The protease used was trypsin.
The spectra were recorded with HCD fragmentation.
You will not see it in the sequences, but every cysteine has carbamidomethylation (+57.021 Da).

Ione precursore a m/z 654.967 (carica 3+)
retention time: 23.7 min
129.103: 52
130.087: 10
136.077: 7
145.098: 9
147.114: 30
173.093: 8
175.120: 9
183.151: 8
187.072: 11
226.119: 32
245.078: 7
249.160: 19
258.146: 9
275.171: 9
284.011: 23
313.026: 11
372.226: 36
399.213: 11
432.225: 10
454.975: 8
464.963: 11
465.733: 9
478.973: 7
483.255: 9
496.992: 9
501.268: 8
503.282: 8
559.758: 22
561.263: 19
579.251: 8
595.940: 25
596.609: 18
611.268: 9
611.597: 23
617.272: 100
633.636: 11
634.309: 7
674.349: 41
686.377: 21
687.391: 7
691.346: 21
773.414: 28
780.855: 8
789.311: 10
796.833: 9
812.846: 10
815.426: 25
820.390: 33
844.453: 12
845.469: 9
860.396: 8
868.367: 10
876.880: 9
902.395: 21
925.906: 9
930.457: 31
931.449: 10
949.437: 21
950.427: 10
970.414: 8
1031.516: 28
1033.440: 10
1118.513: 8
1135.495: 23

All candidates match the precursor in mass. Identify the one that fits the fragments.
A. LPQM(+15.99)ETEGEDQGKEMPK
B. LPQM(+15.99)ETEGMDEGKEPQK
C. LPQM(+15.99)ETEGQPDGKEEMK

Candidate B: LPQM(+15.99)ETEGMDEGKEPQK. For the b and y ions, the match counts are 6 for A, 14 for B and 6 for C.

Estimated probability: 0.98
Assigned peaks: y1-H2O at 129.103 | y1-NH3 at 130.087 | y1 at 147.114 | a2 at 183.151 | y2-NH3 at 258.146 | y2 at 275.171 | y3 at 372.226 | y7-H2O²⁺ at 399.213 | y8²⁺ at 465.733 | y4-H2O at 483.255 | y4 at 501.268 | y10²⁺ at 559.758 | y16³⁺ at 617.272 | precursor-CH4SO³⁺ at 633.636 | y6 at 686.377 | y14²⁺ at 812.846 | y7 at 815.426 | y15-NH3²⁺ at 868.367 | y15²⁺ at 876.880 | b8 at 902.395 | y8 at 930.457 | b9 at 1033.440 | y10 at 1118.513